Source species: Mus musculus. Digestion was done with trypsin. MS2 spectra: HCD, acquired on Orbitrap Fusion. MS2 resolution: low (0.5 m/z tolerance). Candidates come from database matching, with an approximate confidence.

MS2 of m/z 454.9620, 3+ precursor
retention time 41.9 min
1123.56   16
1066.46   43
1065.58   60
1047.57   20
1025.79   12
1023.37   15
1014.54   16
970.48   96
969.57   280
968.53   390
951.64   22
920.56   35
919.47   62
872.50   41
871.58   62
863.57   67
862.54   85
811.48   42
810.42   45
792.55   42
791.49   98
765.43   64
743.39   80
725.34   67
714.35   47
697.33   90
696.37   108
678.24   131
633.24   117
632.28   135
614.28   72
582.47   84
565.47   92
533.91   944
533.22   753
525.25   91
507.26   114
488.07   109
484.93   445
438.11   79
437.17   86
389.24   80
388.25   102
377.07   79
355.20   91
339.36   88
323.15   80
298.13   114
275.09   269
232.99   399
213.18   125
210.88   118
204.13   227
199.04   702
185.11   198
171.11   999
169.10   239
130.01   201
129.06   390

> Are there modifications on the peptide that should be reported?
No, none.

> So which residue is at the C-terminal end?
Lysine, i.e. K.

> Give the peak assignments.
204.13 y2 | 275.09 y3 | 388.25 y4 | 614.28 y6 | 743.39 y7 | 871.58 y8 | 968.53 y9 | 484.93 y9^2 | 1065.58 y10 | 533.22 y10^2 | 632.28 y12^2 | 199.04 b2 | 298.13 b3 | 862.54 b8 | 488.07 b9^2 | 129.06 y1-H2O | 725.34 y7-H2O | 171.11 a2 | 872.50 y8+i | 969.57 y9+i | 1066.46 y10+i

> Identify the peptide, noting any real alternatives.
1. VVVPPKELILAGK (confidence 99%)

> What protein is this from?
Dynactin subunit 4 (Dctn4, Q8CBY8), residues 365 to 377.

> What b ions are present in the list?
b2, b3, b8 and b9.

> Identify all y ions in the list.
y2, y3, y4, y6, y7, y8, y9, y10 and y12.

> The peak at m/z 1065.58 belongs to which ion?
The identity of the m/z 1065.58 peak is y10: the last 10 residues (PPKELILAGK), charge 1+.